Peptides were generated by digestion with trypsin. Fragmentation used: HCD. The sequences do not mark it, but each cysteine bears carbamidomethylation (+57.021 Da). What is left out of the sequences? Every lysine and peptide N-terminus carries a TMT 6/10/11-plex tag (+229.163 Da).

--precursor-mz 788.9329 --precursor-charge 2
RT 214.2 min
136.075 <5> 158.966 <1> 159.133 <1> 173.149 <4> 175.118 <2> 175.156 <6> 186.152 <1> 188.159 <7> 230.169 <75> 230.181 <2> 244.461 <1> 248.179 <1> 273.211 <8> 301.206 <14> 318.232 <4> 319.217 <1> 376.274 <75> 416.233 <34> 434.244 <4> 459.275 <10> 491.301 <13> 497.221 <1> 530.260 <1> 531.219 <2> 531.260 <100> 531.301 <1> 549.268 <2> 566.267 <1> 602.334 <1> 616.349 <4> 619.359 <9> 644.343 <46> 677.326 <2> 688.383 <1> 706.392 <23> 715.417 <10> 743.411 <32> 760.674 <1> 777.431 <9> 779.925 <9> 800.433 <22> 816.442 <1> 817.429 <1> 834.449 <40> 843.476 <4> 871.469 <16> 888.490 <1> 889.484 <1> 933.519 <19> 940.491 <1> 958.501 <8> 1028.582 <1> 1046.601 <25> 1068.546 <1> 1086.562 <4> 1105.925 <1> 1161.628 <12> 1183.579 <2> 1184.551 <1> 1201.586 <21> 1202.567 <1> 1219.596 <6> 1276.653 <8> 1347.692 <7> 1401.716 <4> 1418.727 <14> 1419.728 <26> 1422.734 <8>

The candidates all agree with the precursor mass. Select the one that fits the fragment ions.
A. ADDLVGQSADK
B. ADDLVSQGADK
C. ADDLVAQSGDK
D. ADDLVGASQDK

Answer: D, ADDLVGASQDK. How many b and y ions does each candidate match? 16 for A, 16 for B, 14 for C and 20 for D.

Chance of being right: 99%
Annotation:
mz,ion
230.169,cleaved tag
273.211,a1
301.206,b1
376.274,y1
416.233,b2
491.301,y2
531.260,b3
602.334,y3-NH3
616.349,a4
619.359,y3
644.343,b4
688.383,y4-H2O
706.392,y4
715.417,a5
743.411,b5
777.431,y5
779.925,precursor-H2O²⁺
800.433,b6
816.442,y6-H2O
817.429,y6-NH3
834.449,y6
843.476,a7
871.469,b7
933.519,y7
940.491,b8-H2O
958.501,b8
1028.582,y8-H2O
1046.601,y8
1068.546,b9-H2O
1086.562,b9
1161.628,y9
1183.579,b10-H2O
1184.551,b10-NH3
1201.586,b10
1276.653,y10